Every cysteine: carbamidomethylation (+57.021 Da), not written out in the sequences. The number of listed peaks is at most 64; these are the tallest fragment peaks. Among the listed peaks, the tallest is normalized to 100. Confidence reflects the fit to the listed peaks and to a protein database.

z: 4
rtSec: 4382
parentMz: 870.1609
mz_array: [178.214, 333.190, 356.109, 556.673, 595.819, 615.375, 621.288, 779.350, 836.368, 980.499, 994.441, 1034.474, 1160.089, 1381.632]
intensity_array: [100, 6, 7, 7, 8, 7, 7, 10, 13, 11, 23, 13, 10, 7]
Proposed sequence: ISGAIGPCVSLNSK(+114.04)GPCVSENEIGTGGTCQWK - 0.60
Neutral mass: 3476.614 Da
Explained peaks: 333.19 is y2, 621.29 is y4, 779.35 is y6, 836.37 is y7, 994.44 is y9

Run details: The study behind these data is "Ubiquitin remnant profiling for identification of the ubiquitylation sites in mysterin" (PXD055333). Sampled organism(s): Homo sapiens. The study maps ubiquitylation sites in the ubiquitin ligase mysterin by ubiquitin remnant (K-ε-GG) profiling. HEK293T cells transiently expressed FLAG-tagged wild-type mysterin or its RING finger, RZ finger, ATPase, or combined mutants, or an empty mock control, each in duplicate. Sample conditions: strain: HEK293T; material: cells; genotype: mysterin RING finger mutant (H4014N) overexpression; extract: K-ε-GG ubiquitin remnant peptide enrichment. The peptides result from digestion with trypsin. Acquired on Orbitrap Fusion Lumos with HCD.